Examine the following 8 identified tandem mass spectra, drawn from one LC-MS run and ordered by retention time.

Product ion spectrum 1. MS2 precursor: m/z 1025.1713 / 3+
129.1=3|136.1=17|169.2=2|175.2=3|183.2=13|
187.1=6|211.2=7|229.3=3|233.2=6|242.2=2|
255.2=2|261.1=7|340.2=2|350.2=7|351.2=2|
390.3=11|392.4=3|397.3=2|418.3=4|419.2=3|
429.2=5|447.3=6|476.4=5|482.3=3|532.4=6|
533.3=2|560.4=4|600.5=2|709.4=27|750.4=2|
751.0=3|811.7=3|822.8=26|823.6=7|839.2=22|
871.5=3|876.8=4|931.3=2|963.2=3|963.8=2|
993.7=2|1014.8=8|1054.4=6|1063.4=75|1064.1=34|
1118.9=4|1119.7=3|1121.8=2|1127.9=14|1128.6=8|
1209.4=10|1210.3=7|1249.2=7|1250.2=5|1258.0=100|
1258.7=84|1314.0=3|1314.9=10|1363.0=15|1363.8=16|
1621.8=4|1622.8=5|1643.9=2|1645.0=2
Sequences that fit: {"EGYPLPYEPPATDGSPGPTPVPAPGPGSGRR": 0.90}
Modified residues: none
Calculated mass: 3072.4941 Da
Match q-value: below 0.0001
Organism: Mus musculus
Fragment matches:
129.1=3 ?|136.1=17 imm(Y)|169.2=2 b2-H2O|175.2=3 y1|183.2=13 ?|
187.1=6 b2|211.2=7 ?|229.3=3 ?|233.2=6 ?|242.2=2 ?|
255.2=2 ?|261.1=7 ?|340.2=2 ?|350.2=7 b3|351.2=2 b3 isotope|
390.3=11 ?|392.4=3 y8++|397.3=2 ?|418.3=4 ?|419.2=3 ?|
429.2=5 b4-H2O|447.3=6 b4|476.4=5 y10++|482.3=3 ?|532.4=6 y5|
533.3=2 y5 isotope|560.4=4 b5|600.5=2 ?|709.4=27 y23+++|750.4=2 y16++|
751.0=3 ?|811.7=3 ?|822.8=26 y18++|823.6=7 ?|839.2=22 y26+++|
871.5=3 ?|876.8=4 ?|931.3=2 ?|963.2=3 ?|963.8=2 ?|
993.7=2 ?|1014.8=8 y22++|1054.4=6 ?|1063.4=75 y23++|1064.1=34 ?|
1118.9=4 ?|1119.7=3 ?|1121.8=2 ?|1127.9=14 y24++|1128.6=8 ?|
1209.4=10 y25++|1210.3=7 ?|1249.2=7 ?|1250.2=5 ?|1258.0=100 y26++|
1258.7=84 ?|1314.0=3 ?|1314.9=10 ?|1363.0=15 y28++|1363.8=16 ?|
1621.8=4 ?|1622.8=5 ?|1643.9=2 y18|1645.0=2 y18 isotope

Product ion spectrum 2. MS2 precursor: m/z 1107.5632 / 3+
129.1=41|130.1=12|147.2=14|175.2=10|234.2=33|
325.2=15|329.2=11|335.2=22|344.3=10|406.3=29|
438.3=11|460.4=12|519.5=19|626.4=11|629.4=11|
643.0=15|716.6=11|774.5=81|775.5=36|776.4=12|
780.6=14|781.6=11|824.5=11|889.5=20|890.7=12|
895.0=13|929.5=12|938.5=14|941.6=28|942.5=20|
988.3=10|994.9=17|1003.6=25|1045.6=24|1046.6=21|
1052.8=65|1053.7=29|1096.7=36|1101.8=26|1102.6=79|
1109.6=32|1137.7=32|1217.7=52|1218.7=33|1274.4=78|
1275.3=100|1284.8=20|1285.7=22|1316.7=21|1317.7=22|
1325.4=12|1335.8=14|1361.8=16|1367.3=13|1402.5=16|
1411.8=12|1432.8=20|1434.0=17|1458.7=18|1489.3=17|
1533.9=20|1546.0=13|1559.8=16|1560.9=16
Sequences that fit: {"VSEGPRPFAPVFFQSDDKVSLQDPSALATSK": 0.99}
Modified residues: none
Calculated mass: 3319.6725 Da
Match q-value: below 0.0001
Organism: Mus musculus
Fragment matches:
129.1=41 y1-H2O|130.1=12 ?|147.2=14 y1|175.2=10 ?|234.2=33 y2|
325.2=15 ?|329.2=11 ?|335.2=22 y3|344.3=10 ?|406.3=29 y4|
438.3=11 ?|460.4=12 ?|519.5=19 ?|626.4=11 b6|629.4=11 ?|
643.0=15 b12++|716.6=11 b13++|774.5=81 y8|775.5=36 y8 isotope|776.4=12 ?|
780.6=14 y15++ or b14++|781.6=11 ?|824.5=11 ?|889.5=20 y9|890.7=12 y9 isotope|
895.0=13 ?|929.5=12 ?|938.5=14 ?|941.6=28 b9|942.5=20 b9 isotope|
988.3=10 ?|994.9=17 ?|1003.6=25 ?|1045.6=24 ?|1046.6=21 ?|
1052.8=65 b19++|1053.7=29 ?|1096.7=36 ?|1101.8=26 precursor-H2O+++|1102.6=79 ?|
1109.6=32 a11|1137.7=32 b11|1217.7=52 y12|1218.7=33 y12 isotope|1274.4=78 b23++|
1275.3=100 ?|1284.8=20 b12|1285.7=22 ?|1316.7=21 y13|1317.7=22 ?|
1325.4=12 ?|1335.8=14 ?|1361.8=16 ?|1367.3=13 ?|1402.5=16 ?|
1411.8=12 ?|1432.8=20 ?|1434.0=17 ?|1458.7=18 b27++|1489.3=17 ?|
1533.9=20 ?|1546.0=13 ?|1559.8=16 b14 or y15|1560.9=16 ?

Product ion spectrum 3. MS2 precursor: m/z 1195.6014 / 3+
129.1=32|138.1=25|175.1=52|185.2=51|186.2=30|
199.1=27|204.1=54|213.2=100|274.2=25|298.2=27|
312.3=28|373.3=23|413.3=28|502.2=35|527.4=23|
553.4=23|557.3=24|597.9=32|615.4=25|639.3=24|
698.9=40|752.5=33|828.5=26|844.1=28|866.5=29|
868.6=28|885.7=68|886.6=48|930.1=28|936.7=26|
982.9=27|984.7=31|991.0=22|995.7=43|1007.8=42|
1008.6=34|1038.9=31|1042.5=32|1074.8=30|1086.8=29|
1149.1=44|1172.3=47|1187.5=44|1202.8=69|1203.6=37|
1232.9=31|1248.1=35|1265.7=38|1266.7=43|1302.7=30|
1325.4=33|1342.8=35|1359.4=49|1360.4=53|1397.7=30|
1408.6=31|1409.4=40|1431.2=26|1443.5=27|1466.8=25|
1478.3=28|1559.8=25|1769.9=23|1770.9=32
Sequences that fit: {"VLVTNGANVNAQSQNGFTPLYMAAQENHLEVVR": 0.99}
Modified residues: none
Calculated mass: 3583.7842 Da
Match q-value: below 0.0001
Organism: Mus musculus
Fragment matches:
129.1=32 ?|138.1=25 ?|175.1=52 y1|185.2=51 a2|186.2=30 ?|
199.1=27 ?|204.1=54 ?|213.2=100 b2|274.2=25 y2|298.2=27 ?|
312.3=28 b3|373.3=23 y3|413.3=28 b4|502.2=35 y4|527.4=23 b5|
553.4=23 ?|557.3=24 ?|597.9=32 y10++|615.4=25 y5|639.3=24 ?|
698.9=40 y12++ or b14++|752.5=33 y6|828.5=26 ?|844.1=28 ?|866.5=29 y7|
868.6=28 b9|885.7=68 y15++|886.6=48 ?|930.1=28 ?|936.7=26 ?|
982.9=27 ?|984.7=31 ?|991.0=22 ?|995.7=43 y8|1007.8=42 ?|
1008.6=34 ?|1038.9=31 ?|1042.5=32 ?|1074.8=30 ?|1086.8=29 ?|
1149.1=44 ?|1172.3=47 ?|1187.5=44 ?|1202.8=69 y21++|1203.6=37 ?|
1232.9=31 ?|1248.1=35 ?|1265.7=38 y11|1266.7=43 y22++|1302.7=30 ?|
1325.4=33 ?|1342.8=35 ?|1359.4=49 y24++|1360.4=53 b26++|1397.7=30 ?|
1408.6=31 y25++|1409.4=40 ?|1431.2=26 ?|1443.5=27 ?|1466.8=25 ?|
1478.3=28 ?|1559.8=25 y13|1769.9=23 y15|1770.9=32 ?

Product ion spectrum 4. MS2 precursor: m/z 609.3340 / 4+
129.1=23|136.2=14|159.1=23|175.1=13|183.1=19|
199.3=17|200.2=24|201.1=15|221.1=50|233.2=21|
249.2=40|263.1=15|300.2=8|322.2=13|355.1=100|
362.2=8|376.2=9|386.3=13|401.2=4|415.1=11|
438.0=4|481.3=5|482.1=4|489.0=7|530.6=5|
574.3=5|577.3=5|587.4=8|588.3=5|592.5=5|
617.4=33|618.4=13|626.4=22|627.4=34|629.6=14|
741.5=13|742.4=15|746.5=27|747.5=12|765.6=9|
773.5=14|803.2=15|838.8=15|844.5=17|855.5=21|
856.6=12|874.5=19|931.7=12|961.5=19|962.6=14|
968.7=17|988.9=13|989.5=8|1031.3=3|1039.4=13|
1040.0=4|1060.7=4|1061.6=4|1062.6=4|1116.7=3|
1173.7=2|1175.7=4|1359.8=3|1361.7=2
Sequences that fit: {"AQWYLDKGIGELVSKEPFVVR": 0.99}
Modified residues: none
Calculated mass: 2433.3056 Da
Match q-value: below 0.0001
Organism: Mus musculus
Fragment matches:
129.1=23 ?|136.2=14 imm(Y)|159.1=23 imm(W)|175.1=13 y1|183.1=19 b2-NH3|
199.3=17 ?|200.2=24 b2|201.1=15 ?|221.1=50 ?|233.2=21 ?|
249.2=40 ?|263.1=15 ?|300.2=8 ?|322.2=13 ?|355.1=100 y3-H2O|
362.2=8 ?|376.2=9 ?|386.3=13 b3|401.2=4 ?|415.1=11 ?|
438.0=4 y7++|481.3=5 y8++|482.1=4 ?|489.0=7 ?|530.6=5 ?|
574.3=5 ?|577.3=5 ?|587.4=8 y10++|588.3=5 ?|592.5=5 ?|
617.4=33 y5|618.4=13 y5 isotope|626.4=22 ?|627.4=34 ?|629.6=14 y17+++|
741.5=13 ?|742.4=15 ?|746.5=27 y6|747.5=12 y6 isotope|765.6=9 y14++|
773.5=14 ?|803.2=15 ?|838.8=15 ?|844.5=17 ?|855.5=21 ?|
856.6=12 ?|874.5=19 y7|931.7=12 ?|961.5=19 y8|962.6=14 ?|
968.7=17 ?|988.9=13 ?|989.5=8 ?|1031.3=3 ?|1039.4=13 ?|
1040.0=4 ?|1060.7=4 y9|1061.6=4 ?|1062.6=4 ?|1116.7=3 ?|
1173.7=2 y10|1175.7=4 ?|1359.8=3 y12|1361.7=2 ?

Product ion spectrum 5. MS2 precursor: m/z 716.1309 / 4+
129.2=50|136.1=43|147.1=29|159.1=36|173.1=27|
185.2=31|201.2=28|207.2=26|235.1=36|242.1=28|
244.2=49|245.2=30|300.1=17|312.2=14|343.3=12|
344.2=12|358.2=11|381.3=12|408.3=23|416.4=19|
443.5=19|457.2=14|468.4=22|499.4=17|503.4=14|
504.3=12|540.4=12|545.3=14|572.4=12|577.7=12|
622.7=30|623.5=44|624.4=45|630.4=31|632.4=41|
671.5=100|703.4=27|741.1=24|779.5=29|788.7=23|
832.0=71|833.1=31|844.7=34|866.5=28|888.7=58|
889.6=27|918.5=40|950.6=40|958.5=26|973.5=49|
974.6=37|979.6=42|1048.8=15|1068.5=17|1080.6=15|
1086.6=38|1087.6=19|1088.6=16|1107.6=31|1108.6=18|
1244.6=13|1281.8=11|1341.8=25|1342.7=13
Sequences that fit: {"KASVIMVDELLSAYPHQLSFSEAGLR": 0.99}
Modified residues: none
Calculated mass: 2860.4793 Da
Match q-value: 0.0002
Organism: Mus musculus
Fragment matches:
129.2=50 ?|136.1=43 imm(Y)|147.1=29 ?|159.1=36 ?|173.1=27 y3++|
185.2=31 ?|201.2=28 ?|207.2=26 ?|235.1=36 ?|242.1=28 ?|
244.2=49 ?|245.2=30 ?|300.1=17 ?|312.2=14 ?|343.3=12 ?|
344.2=12 ?|358.2=11 ?|381.3=12 ?|408.3=23 ?|416.4=19 y4|
443.5=19 ?|457.2=14 ?|468.4=22 ?|499.4=17 b5|503.4=14 ?|
504.3=12 ?|540.4=12 ?|545.3=14 y5|572.4=12 ?|577.7=12 ?|
622.7=30 ?|623.5=44 ?|624.4=45 ?|630.4=31 b6|632.4=41 y6|
671.5=100 y12++|703.4=27 ?|741.1=24 ?|779.5=29 y7|788.7=23 y14++ or y21+++|
832.0=71 y15++|833.1=31 ?|844.7=34 b8|866.5=28 y8|888.7=58 y16++|
889.6=27 ?|918.5=40 ?|950.6=40 ?|958.5=26 ?|973.5=49 b9|
974.6=37 b9 isotope|979.6=42 y9|1048.8=15 ?|1068.5=17 b10-H2O|1080.6=15 ?|
1086.6=38 b10|1087.6=19 b10 isotope|1088.6=16 ?|1107.6=31 y10|1108.6=18 y10 isotope|
1244.6=13 y11|1281.8=11 ?|1341.8=25 y12|1342.7=13 y12 isotope

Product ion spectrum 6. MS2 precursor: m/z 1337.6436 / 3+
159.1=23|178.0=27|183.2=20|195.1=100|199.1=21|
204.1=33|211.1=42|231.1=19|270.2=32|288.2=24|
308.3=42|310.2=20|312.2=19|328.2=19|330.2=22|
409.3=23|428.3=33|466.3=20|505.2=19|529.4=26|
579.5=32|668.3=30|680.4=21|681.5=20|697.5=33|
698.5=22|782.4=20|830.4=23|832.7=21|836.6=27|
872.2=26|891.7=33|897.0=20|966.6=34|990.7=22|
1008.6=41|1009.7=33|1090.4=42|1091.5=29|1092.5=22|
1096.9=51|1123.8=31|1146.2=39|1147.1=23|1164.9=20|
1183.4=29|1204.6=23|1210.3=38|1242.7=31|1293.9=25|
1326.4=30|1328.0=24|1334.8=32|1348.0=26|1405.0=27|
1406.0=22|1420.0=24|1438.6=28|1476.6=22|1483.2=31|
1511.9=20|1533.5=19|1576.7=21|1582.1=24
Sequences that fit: {"GHITGLTGVMEFREDSSNPYVQFEILGTTYSETFGK": 0.90}
Modified residues: none
Calculated mass: 4009.9044 Da
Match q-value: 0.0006
Organism: Mus musculus
Fragment matches:
159.1=23 ?|178.0=27 ?|183.2=20 ?|195.1=100 b2|199.1=21 ?|
204.1=33 y2|211.1=42 ?|231.1=19 ?|270.2=32 ?|288.2=24 ?|
308.3=42 b3|310.2=20 ?|312.2=19 ?|328.2=19 ?|330.2=22 ?|
409.3=23 b4|428.3=33 ?|466.3=20 b5|505.2=19 ?|529.4=26 ?|
579.5=32 ?|668.3=30 y6|680.4=21 b7|681.5=20 ?|697.5=33 ?|
698.5=22 ?|782.4=20 ?|830.4=23 ?|832.7=21 ?|836.6=27 b9|
872.2=26 ?|891.7=33 ?|897.0=20 ?|966.6=34 b18++|990.7=22 ?|
1008.6=41 ?|1009.7=33 ?|1090.4=42 y10|1091.5=29 y10 isotope|1092.5=22 ?|
1096.9=51 b20++|1123.8=31 ?|1146.2=39 b21++|1147.1=23 ?|1164.9=20 ?|
1183.4=29 ?|1204.6=23 ?|1210.3=38 b22++|1242.7=31 ?|1293.9=25 ?|
1326.4=30 ?|1328.0=24 ?|1334.8=32 ?|1348.0=26 b24++|1405.0=27 b25++|
1406.0=22 ?|1420.0=24 ?|1438.6=28 ?|1476.6=22 ?|1483.2=31 ?|
1511.9=20 ?|1533.5=19 ?|1576.7=21 ?|1582.1=24 ?

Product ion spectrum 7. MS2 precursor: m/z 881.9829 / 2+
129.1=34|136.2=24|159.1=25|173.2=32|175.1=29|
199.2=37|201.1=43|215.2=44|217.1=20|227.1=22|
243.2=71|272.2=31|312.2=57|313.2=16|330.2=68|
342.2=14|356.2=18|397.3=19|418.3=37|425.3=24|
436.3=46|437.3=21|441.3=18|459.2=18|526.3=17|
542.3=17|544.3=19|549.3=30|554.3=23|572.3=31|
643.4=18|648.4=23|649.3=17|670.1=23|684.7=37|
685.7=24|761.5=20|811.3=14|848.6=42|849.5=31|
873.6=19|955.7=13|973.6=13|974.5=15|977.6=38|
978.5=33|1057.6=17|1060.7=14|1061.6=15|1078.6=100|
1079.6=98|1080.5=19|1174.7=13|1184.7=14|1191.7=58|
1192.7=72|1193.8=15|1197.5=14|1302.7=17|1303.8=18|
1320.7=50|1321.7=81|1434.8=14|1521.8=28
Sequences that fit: {"LESIEITESLVLGFGR": 0.99}
Modified residues: none
Calculated mass: 1761.9513 Da
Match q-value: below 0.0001
Organism: Mus musculus
Fragment matches:
129.1=34 ?|136.2=24 ?|159.1=25 ?|173.2=32 ?|175.1=29 y1|
199.2=37 ?|201.1=43 ?|215.2=44 a2|217.1=20 ?|227.1=22 ?|
243.2=71 b2|272.2=31 ?|312.2=57 b3-H2O|313.2=16 ?|330.2=68 b3|
342.2=14 ?|356.2=18 ?|397.3=19 ?|418.3=37 y4-H2O|425.3=24 b4-H2O|
436.3=46 y4|437.3=21 ?|441.3=18 ?|459.2=18 ?|526.3=17 ?|
542.3=17 ?|544.3=19 a5|549.3=30 y5|554.3=23 b5-H2O|572.3=31 b5|
643.4=18 ?|648.4=23 y6|649.3=17 ?|670.1=23 ?|684.7=37 ?|
685.7=24 ?|761.5=20 y7|811.3=14 ?|848.6=42 y8|849.5=31 ?|
873.6=19 ?|955.7=13 ?|973.6=13 ?|974.5=15 a9|977.6=38 y9|
978.5=33 ?|1057.6=17 ?|1060.7=14 ?|1061.6=15 y10-NH3|1078.6=100 y10|
1079.6=98 ?|1080.5=19 ?|1174.7=13 y11-NH3|1184.7=14 ?|1191.7=58 y11|
1192.7=72 ?|1193.8=15 ?|1197.5=14 ?|1302.7=17 y12-H2O|1303.8=18 y12-NH3|
1320.7=50 y12|1321.7=81 ?|1434.8=14 ?|1521.8=28 ?

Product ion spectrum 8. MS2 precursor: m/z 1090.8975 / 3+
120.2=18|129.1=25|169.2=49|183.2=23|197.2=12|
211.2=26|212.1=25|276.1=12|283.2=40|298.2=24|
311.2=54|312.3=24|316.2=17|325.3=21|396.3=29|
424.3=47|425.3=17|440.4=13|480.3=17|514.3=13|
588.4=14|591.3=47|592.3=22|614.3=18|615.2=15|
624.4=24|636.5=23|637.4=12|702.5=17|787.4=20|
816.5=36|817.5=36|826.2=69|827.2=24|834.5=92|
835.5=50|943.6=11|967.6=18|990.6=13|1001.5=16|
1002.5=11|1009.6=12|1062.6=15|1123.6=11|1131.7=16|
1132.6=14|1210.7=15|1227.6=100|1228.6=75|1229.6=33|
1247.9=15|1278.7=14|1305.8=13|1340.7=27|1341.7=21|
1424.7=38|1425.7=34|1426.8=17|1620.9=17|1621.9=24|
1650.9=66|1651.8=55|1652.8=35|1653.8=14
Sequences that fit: {"[Gln->pyro-Glu]-QSPVKTPIPMSFQPVPGGVLPEALDTSHGTSI": 0.90}
Modified residues: cyclisation to pyroglutamate on the N-terminus
Calculated mass: 3269.6642 Da
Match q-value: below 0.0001
Organism: Mus musculus
Fragment matches:
120.2=18 imm(F)|129.1=25 ?|169.2=49 ?|183.2=23 ?|197.2=12 ?|
211.2=26 ?|212.1=25 ?|276.1=12 ?|283.2=40 ?|298.2=24 ?|
311.2=54 ?|312.3=24 ?|316.2=17 ?|325.3=21 ?|396.3=29 ?|
424.3=47 ?|425.3=17 ?|440.4=13 ?|480.3=17 ?|514.3=13 y5|
588.4=14 ?|591.3=47 ?|592.3=22 ?|614.3=18 y12++|615.2=15 ?|
624.4=24 b6|636.5=23 ?|637.4=12 ?|702.5=17 y7|787.4=20 ?|
816.5=36 b8-H2O|817.5=36 ?|826.2=69 y17++|827.2=24 ?|834.5=92 b8|
835.5=50 b8 isotope|943.6=11 ?|967.6=18 ?|990.6=13 ?|1001.5=16 y10|
1002.5=11 y10 isotope|1009.6=12 ?|1062.6=15 b10|1123.6=11 ?|1131.7=16 b11-H2O|
1132.6=14 ?|1210.7=15 ?|1227.6=100 y12|1228.6=75 y12 isotope|1229.6=33 ?|
1247.9=15 ?|1278.7=14 b12-H2O|1305.8=13 ?|1340.7=27 y13|1341.7=21 y13 isotope|
1424.7=38 b13|1425.7=34 b13 isotope|1426.8=17 ?|1620.9=17 b15|1621.9=24 ?|
1650.9=66 y17|1651.8=55 y17 isotope|1652.8=35 ?|1653.8=14 ?

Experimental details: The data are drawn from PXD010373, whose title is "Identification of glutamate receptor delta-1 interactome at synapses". The origin of the sample is Mus musculus. Conditions of this sample: strain: Swiss; material: brain synaptic membrane fraction; time: postnatal day 15; extract: immunoprecipitation, on-bead tryptic digest. Proteolytic enzyme: trypsin. Instrument and fragmentation method: Orbitrap Fusion Lumos, HCD. The fragment scans are low resolution (about ±0.5 m/z).